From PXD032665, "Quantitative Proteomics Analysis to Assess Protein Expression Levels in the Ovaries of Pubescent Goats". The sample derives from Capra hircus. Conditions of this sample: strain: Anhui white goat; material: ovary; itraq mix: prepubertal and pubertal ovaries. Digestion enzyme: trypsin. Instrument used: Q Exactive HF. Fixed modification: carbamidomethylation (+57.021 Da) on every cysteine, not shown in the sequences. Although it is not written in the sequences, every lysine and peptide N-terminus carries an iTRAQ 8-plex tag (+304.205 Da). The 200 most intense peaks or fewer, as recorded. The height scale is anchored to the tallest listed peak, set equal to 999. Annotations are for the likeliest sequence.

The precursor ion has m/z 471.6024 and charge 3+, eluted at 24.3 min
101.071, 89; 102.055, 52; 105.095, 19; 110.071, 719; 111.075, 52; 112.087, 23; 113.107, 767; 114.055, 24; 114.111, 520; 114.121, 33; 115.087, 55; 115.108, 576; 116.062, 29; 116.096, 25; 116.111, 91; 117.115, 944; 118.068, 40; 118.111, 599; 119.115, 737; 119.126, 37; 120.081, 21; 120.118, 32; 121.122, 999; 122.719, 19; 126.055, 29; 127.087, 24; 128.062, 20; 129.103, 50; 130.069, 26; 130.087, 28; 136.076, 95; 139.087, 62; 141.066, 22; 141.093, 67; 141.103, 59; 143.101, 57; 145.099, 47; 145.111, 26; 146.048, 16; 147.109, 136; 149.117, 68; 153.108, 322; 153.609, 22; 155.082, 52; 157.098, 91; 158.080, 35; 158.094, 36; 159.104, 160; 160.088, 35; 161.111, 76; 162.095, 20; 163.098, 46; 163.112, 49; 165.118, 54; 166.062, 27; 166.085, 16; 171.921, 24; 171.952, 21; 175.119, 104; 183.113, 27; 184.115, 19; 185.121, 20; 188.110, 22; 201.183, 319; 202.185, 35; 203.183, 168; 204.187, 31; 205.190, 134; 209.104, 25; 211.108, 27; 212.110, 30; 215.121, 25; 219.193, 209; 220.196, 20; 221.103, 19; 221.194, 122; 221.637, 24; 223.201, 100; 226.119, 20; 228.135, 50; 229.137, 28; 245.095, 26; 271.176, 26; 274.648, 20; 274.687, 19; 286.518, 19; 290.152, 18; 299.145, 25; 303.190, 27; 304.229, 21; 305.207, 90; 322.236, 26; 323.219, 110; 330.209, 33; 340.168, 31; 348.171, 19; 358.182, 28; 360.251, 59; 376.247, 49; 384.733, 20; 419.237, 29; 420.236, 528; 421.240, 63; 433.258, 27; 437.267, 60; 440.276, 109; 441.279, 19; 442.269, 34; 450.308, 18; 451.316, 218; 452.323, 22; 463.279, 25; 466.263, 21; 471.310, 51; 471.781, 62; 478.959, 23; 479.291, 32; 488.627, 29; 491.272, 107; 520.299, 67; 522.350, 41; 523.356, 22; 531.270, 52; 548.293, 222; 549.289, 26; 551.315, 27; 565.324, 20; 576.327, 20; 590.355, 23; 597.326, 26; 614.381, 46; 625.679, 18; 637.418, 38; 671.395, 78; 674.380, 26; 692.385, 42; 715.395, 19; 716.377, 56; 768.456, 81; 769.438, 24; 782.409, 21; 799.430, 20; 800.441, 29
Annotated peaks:
* 451.316 = y1 +K
* 614.381 = y2 +Y
* 671.395 = y3 +G
* 768.456 = y4 +P
* 384.733 = y4^2
* 433.258 = y5^2 +P
* 420.236 = b1 +D
* 548.293 = b2 +Q
* 799.430 = b5 +PPG
* 531.270 = b2-NH3
* 782.409 = b5-NH3
* 520.299 = a2
* 101.071 = immonium Q
* 136.076 = immonium Y
* 113.107 = reporter ion
* 114.111 = reporter ion
* 114.121 = reporter ion
* 115.108 = reporter ion
* 116.111 = reporter ion
* 117.115 = reporter ion
* 118.111 = reporter ion
* 119.115 = reporter ion
* 120.118 = reporter ion
* 121.122 = reporter ion
* 421.240 = b1 isotope
* 452.323 = y1 isotope
Putative peptide: DQPPGYK
P(correct): 0.99
Molecular formula: C50[13C]14H101N15[15N]2O18 | Precursor error: -4.7 ppm | Bonds covered: 6 of 6 | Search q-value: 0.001